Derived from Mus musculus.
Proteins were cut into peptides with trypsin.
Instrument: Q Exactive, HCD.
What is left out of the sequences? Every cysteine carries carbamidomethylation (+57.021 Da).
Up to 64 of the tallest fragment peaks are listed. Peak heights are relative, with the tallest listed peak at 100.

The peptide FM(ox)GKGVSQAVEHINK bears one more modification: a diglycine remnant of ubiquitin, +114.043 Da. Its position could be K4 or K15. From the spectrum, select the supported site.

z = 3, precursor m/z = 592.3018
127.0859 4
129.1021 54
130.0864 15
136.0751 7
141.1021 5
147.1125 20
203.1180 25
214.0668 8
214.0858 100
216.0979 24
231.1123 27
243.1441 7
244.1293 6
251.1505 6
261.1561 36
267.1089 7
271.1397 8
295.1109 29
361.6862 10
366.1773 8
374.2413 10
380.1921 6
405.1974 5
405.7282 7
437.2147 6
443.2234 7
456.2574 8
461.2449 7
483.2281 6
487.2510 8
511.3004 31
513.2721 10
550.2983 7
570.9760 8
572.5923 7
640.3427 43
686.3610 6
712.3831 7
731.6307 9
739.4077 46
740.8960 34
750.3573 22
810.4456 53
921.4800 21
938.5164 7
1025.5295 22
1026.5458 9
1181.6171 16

Placement on K4 fits y5+ at 640.3427, y6+ at 739.4077 and y7+ at 810.4456; placement on K15 does not. The modified residue is K4: FM(ox)GK(gg)GVSQAVEHINK.

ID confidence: almost certain, 99%
Peak assignments:
| m/z | ion |
|---|---|
| 147.11 | y1+ |
| 261.16 | y2+ |
| 374.24 | y3+ |
| 511.30 | y4+ |
| 640.34 | y5+ |
| 739.41 | y6+ |
| 810.45 | y7+ |
| 405.73 | y7++ |
| 938.52 | y8+ |
| 1025.53 | y9+ |
| 513.27 | y9++ |
| 1181.62 | y11+ |
| 712.38 | y12++ |
| 740.90 | y13++ |
| 295.11 | b2+ |
| 750.36 | b6+ |
| 483.23 | b8++ |
| 129.10 | y1-H2O+ |
| 130.09 | y1-NH3+ |
| 243.14 | y2-H2O+ |
| 244.13 | y2-NH3+ |
| 921.48 | y8-NH3+ |
| 461.24 | y8-NH3++ |
| 231.11 | b2-CH4SO+ |
| 686.36 | b6-CH4SO+ |
| 216.10 | internal SQ |
| 251.15 | internal HI |
| 267.11 | internal EH |
| 366.18 | internal VEH |
| 380.19 | internal EHI |
| 437.21 | internal AVEH |
| 456.26 | internal GK(gg)GV |